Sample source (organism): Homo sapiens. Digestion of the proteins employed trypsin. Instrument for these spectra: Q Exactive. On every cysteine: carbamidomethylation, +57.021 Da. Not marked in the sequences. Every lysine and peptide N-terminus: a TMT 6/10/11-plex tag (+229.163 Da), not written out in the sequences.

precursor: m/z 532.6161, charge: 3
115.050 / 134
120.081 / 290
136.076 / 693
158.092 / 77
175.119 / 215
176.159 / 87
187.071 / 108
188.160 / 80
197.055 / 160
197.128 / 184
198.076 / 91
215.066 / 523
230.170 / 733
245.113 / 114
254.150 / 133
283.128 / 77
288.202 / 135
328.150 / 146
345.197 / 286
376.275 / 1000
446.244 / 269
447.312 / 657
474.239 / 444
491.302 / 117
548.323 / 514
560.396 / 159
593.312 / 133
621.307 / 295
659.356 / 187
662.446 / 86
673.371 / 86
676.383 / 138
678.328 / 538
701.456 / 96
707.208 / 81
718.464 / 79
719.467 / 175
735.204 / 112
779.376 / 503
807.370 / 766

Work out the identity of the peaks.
{"376.28": "y1+", "491.30": "y2+", "548.32": "y3+", "676.38": "y4+", "345.20": "b1+", "474.24": "b2+", "621.31": "b3+", "678.33": "b4+", "807.37": "b5+", "659.36": "y4-NH3+", "446.24": "a2+", "593.31": "a3+", "779.38": "a5+", "187.07": "internal-GE", "120.08": "imm(F)", "230.17": "whole tag"}

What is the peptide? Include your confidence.
N[+0.9840]EFGEIQGDK - 99%

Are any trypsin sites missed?
Missed cleavages: none.